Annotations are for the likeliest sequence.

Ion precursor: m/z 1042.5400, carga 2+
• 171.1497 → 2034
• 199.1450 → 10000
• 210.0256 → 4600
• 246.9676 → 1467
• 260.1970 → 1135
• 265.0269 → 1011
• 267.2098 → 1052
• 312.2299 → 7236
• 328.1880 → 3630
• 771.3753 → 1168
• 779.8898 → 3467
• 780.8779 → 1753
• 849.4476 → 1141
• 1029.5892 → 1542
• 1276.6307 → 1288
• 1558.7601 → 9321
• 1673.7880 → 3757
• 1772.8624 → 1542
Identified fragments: [(171.1497, "a2"), (199.1450, "b2"), (260.1970, "y2"), (312.2299, "b3"), (328.1880, "internal IVD"), (771.3753, "y15-NH3++"), (779.8898, "y15++"), (1558.7601, "y15"), (1673.7880, "y16"), (1772.8624, "y17")]
Sequence: VVIVDPADDMNTNAANALLK
Posterior probability: 90%
Lower-ranked matches: -
Modified residues: none
Elemental formula: C89H150N24O31S
Theoretical neutral mass: 2083.0620 Da
Error: +1.7 ppm
Explained intensity: 76%
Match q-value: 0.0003
Order taken from the database: P6-L18, L19-K20

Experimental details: Protein cleavage by trypsin. MS instrument: Q Exactive.